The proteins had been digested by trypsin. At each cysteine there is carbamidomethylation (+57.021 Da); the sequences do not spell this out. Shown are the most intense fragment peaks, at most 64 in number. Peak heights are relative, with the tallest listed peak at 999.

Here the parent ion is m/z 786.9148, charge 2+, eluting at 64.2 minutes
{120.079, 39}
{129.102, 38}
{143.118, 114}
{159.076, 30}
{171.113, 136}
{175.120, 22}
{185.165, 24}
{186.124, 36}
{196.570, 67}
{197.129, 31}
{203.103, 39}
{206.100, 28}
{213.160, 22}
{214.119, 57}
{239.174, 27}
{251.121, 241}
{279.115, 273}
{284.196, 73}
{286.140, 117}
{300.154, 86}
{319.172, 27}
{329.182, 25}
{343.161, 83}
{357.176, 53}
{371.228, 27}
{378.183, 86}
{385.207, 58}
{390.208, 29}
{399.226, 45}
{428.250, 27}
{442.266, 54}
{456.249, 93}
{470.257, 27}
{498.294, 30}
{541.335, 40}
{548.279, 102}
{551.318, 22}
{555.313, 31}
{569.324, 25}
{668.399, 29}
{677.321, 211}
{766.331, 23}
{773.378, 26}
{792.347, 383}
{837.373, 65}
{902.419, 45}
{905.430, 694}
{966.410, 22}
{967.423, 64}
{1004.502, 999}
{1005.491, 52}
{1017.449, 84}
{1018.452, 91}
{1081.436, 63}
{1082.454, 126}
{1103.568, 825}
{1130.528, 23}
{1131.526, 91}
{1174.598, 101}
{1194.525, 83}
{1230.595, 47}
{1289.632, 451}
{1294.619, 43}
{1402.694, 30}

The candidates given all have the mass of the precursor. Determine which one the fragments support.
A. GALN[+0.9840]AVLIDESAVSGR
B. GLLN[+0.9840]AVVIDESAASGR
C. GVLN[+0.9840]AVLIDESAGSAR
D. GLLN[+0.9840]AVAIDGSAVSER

B, which is GLLN[+0.9840]AVVIDESAASGR. Matches among the b and y ions: 3 for A, 17 for B, 10 for C and 11 for D.

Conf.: 99%
Annotation: 143.118: a2; 159.076: int(SA); 171.113: b2; 175.120: y1; 185.165: int(VI-CO); 213.160: int(VI); 284.196: b3; 286.140: int(N[+0.9840]AV); 300.154: int(LN[+0.9840]A); 319.172: y3; 371.228: a4; 385.207: int(N[+0.9840]AVV); 390.208: y4; 399.226: b4; 442.266: a5; 470.257: b5; 541.335: a6; 548.279: y6; 551.318: b6-H2O; 569.324: b6; 668.399: b7; 677.321: y7; 792.347: y8; 905.430: y9; 1004.502: y10; 1103.568: y11; 1174.598: y12; 1289.632: y13